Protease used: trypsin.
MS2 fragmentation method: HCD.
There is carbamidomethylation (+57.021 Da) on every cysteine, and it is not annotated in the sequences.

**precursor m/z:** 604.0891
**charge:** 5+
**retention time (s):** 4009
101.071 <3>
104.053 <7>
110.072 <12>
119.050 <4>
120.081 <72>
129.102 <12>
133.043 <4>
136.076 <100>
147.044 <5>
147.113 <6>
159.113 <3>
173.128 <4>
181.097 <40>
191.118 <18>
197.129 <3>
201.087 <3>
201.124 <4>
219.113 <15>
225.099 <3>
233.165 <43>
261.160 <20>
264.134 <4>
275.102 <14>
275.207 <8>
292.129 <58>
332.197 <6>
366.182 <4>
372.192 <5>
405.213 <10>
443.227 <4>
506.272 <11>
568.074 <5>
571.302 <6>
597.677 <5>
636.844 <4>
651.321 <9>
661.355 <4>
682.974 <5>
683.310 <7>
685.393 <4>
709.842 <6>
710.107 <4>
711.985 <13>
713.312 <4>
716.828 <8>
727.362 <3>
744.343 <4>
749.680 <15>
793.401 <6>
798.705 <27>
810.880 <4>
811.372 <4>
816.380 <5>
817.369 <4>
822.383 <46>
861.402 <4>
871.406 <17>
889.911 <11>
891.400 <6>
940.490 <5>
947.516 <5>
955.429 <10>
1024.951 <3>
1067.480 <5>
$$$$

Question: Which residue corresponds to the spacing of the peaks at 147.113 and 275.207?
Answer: The spacing of 128.094 matches lysine (K), whose residue mass is 128.095.

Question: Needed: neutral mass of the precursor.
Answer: A neutral mass of 3015.409 Da follows from (m/z − 1.00728) × 5.

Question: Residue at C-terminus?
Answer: Lysine [K].

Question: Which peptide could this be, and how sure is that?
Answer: {"YQLFAFISHMGTSTMCGHYVCHIKK": "confident"}

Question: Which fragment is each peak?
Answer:
147.113,y1
275.207,y2
947.516,y7
571.302,y9++
651.321,y10++
716.828,y11++
810.880,y13++
861.402,y14++
889.911,y15++
955.429,y16++
682.974,y17+++
1067.480,y18++
711.985,y18+++
749.680,y19+++
798.705,y20+++
822.383,y21+++
871.406,y22+++
292.129,b2
405.213,b3
129.102,y1-H2O
275.102,b2-NH3
264.134,a2
173.128,internal IS-CO
191.118,internal FA-CO
201.124,internal IS
219.113,internal FA
225.099,internal SH
233.165,internal LF-CO
261.160,internal LF
332.197,internal LFA
366.182,internal FAF
101.071,Imm-Q
104.053,Imm-M
110.072,Imm-H
120.081,Imm-F
133.043,Imm-C(cam)
136.076,Imm-Y
683.310,y17+++ M+1